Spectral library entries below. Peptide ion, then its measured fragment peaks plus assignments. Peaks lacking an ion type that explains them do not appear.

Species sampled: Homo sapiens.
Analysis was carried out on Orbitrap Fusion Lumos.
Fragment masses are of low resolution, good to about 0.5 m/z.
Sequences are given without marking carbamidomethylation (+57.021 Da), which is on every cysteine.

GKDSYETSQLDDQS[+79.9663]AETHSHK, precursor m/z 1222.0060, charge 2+
129.21 44 y1-H2O
301.24 35 b3
371.36 78 y3
508.38 78 y4
523.30 34 a5
551.29 55 b5
591.43 46 y5-H2O
609.40 91 y5
662.31 34 b6-H2O
680.32 89 b6
681.44 33 b6 M+1
738.46 28 y6
739.45 33 y13-H3PO4²⁺
809.51 35 y7
840.57 29 a8
850.55 33 b8-H2O
878.57 41 y8-H3PO4
976.52 36 y8
979.43 36 b9-NH3
996.56 63 b9
997.62 40 b9 M+1
1006.62 32 y9-H3PO4
1091.48 65 b10-H2O
1109.56 100 b10
1121.67 49 y10-H3PO4
1206.54 29 b11-H2O
1224.66 36 b11
1236.63 54 y11-H3PO4
Posterior probability: 0.98

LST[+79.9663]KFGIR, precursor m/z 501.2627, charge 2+
173.14 7 a2
175.07 5 y1
201.11 4 b2
280.18 6 b5-H3PO4²⁺
327.20 2 y3-H2O
352.23 12 y6-H3PO4²⁺
395.77 26 y7-H3PO4²⁺
452.32 100 precursor-H3PO4²⁺
703.48 18 y6-H3PO4
790.48 18 y7-H3PO4
Posterior probability: 0.99